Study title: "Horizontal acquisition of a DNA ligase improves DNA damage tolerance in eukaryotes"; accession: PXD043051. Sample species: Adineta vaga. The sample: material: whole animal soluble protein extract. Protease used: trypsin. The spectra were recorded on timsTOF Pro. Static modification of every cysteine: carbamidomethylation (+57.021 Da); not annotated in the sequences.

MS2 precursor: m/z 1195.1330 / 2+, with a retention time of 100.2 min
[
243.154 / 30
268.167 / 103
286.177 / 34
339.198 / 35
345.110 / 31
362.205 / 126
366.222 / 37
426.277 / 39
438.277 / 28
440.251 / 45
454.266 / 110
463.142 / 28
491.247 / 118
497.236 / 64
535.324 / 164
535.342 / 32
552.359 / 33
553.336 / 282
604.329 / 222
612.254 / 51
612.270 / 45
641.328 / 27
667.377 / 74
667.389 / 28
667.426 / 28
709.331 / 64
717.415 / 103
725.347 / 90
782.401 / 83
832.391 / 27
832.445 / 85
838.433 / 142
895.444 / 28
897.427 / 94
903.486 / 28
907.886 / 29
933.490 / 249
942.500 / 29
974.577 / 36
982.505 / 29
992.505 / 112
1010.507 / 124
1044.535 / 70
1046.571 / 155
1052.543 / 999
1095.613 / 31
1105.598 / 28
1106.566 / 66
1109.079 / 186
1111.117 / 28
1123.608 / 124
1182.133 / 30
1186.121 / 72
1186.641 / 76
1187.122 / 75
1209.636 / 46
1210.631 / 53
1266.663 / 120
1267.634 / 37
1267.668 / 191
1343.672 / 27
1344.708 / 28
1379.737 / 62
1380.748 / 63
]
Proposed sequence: ATLPAVNDDILGYITDILETNK
Confidence in the match: 0.99
Chemical formula: C106H173N25O37 | Precursor mass error: +3.8 ppm | Intensity explained: 72% | Protein: ABC transporter domain-containing protein (EDS130_LOCUS308, A0A813MSI8) | Location: 10-31 | Measured neutral mass: 2388.251 Da
Assignments:
[
243.154 / 30 <n/a>
268.167 / 103 <b3-H2O>
286.177 / 34 <b3>
339.198 / 35 <n/a>
345.110 / 31 <n/a>
362.205 / 126 <y3>
366.222 / 37 <n/a>
426.277 / 39 <n/a>
438.277 / 28 <n/a>
440.251 / 45 <n/a>
454.266 / 110 <b5>
463.142 / 28 <n/a>
491.247 / 118 <y4>
497.236 / 64 <PAVND internal>
535.324 / 164 <b6-H2O>
535.342 / 32 <n/a>
552.359 / 33 <n/a>
553.336 / 282 <b6>
604.329 / 222 <y5>
612.254 / 51 <n/a>
612.270 / 45 <n/a>
641.328 / 27 <n/a>
667.377 / 74 <b7>
667.389 / 28 <n/a>
667.426 / 28 <n/a>
709.331 / 64 <n/a>
717.415 / 103 <y6>
725.347 / 90 <n/a>
782.401 / 83 <b8>
832.391 / 27 <n/a>
832.445 / 85 <y7>
838.433 / 142 <n/a>
895.444 / 28 <n/a>
897.427 / 94 <b9>
903.486 / 28 <n/a>
907.886 / 29 <n/a>
933.490 / 249 <y8>
942.500 / 29 <n/a>
974.577 / 36 <n/a>
982.505 / 29 <n/a>
992.505 / 112 <b10-H2O>
1010.507 / 124 <b10>
1044.535 / 70 <n/a>
1046.571 / 155 <y9>
1052.543 / 999 <y19^2+>
1095.613 / 31 <n/a>
1105.598 / 28 <b11-H2O>
1106.566 / 66 <b11-NH3>
1109.079 / 186 <y20^2+>
1111.117 / 28 <n/a>
1123.608 / 124 <b11>
1182.133 / 30 <n/a>
1186.121 / 72 <prec-H2O^2+>
1186.641 / 76 <n/a>
1187.122 / 75 <n/a>
1209.636 / 46 <y10>
1210.631 / 53 <y10 M+1>
1266.663 / 120 <y11>
1267.634 / 37 <n/a>
1267.668 / 191 <n/a>
1343.672 / 27 <b13>
1344.708 / 28 <n/a>
1379.737 / 62 <y12>
1380.748 / 63 <y12 M+1>
]